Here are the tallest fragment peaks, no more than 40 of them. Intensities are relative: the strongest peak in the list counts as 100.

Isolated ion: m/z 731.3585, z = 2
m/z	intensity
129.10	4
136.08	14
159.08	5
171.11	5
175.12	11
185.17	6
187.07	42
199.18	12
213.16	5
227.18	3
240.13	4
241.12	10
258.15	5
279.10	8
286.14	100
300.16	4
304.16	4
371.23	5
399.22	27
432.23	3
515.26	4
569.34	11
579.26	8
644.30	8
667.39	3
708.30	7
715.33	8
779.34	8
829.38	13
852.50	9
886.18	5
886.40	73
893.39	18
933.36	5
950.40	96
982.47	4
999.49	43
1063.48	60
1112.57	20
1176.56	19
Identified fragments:
| m/z | ion |
|---|---|
| 175.12 | y1 |
| 304.16 | y2 |
| 432.23 | y3 |
| 579.26 | y4 |
| 708.30 | y5 |
| 779.34 | y6 |
| 893.39 | y7 |
| 950.40 | y8 |
| 1063.48 | y9 |
| 1176.56 | y10 |
| 187.07 | b2 |
| 286.14 | b3 |
| 399.22 | b4 |
| 569.34 | b6 |
| 515.26 | y4-CH4SO |
| 644.30 | y5-CH4SO |
| 715.33 | y6-CH4SO |
| 829.38 | y7-CH4SO |
| 886.40 | y8-CH4SO |
| 933.36 | y8-NH3 |
| 999.49 | y9-CH4SO |
| 1112.57 | y10-CH4SO |
| 159.08 | a2 |
| 258.15 | a3 |
| 371.23 | a4 |
| 171.11 | internal-AV |
| 185.17 | internal-VI-CO |
| 199.18 | internal-IL-CO |
| 213.16 | internal-VI |
| 227.18 | internal-IL |
Plausible peptides:
  DAVILGNAEM[Oxidation]QER (prob. 0.90)
Chemical formula: C59H100N18O23S
Mass error: +6.5 ppm
Bonds covered: 11 of 12
Source protein: Ribosome assembly protein RSM22, mitochondrial (RSM22, P36056)
Position in protein: 192-204
Protein's organism: Saccharomyces cerevisiae
Precursor neutral mass: 1460.702 Da
Residues the ladder does not order: D1-A2

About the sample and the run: Biological source: Saccharomyces cerevisiae. Proteins were proteolysed with trypsin. Note that the instrument was Orbitrap Exploris 480.